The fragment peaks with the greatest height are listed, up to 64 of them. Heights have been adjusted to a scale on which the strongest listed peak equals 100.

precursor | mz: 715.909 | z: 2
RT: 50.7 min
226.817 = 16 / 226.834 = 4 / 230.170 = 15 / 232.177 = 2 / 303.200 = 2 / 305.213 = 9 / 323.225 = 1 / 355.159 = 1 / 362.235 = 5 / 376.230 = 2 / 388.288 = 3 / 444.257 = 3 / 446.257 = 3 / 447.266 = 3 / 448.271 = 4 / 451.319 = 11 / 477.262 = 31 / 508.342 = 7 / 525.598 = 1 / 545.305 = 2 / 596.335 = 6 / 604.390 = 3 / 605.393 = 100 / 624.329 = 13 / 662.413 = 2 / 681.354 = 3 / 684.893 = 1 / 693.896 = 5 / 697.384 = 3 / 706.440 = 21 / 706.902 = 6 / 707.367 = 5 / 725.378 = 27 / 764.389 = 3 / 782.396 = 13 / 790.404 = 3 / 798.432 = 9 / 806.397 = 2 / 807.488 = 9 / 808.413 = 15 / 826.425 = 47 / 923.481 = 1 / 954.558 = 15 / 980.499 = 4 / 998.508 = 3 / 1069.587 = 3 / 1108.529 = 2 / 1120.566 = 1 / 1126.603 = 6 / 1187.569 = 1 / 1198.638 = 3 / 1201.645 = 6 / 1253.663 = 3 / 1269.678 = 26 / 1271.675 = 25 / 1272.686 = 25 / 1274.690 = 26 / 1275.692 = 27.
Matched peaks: {"305.21": "cleaved tag", "362.24": "b1", "451.32": "y1", "477.26": "b2", "508.34": "y2", "596.34": "a3", "605.39": "y3", "624.33": "b3", "697.38": "a4", "706.44": "y4", "706.90": "parent-H2O++", "707.37": "b4-H2O", "725.38": "b4", "798.43": "a5", "807.49": "y5", "808.41": "b5-H2O", "826.43": "b5", "923.48": "b6", "954.56": "y6", "980.50": "b7", "1069.59": "y7"}
Proposed sequence: [+304.2071]-GDFTTPGK[+304.2071], 0.99
Modifications: a TMTpro tag on the N-terminus and a TMTpro tag on K8; Formula: C52[13C]14H105N11[15N]4O19; Source protein: Glutamine--tRNA ligase (glnS, Q6MN89); Species: Bdellovibrio bacteriovorus; Order taken from the database: none

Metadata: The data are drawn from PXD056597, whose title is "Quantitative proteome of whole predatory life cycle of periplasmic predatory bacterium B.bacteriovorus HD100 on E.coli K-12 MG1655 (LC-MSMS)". Derived from Bdellovibrio bacteriovorus HD100. The sample: strain: HD100 and K-12 MG1655; material: cell pellet; genotype: wild type; medium: Ca/HEPES buffer. Protein digestion was performed with trypsin. Acquired on Orbitrap Fusion Lumos.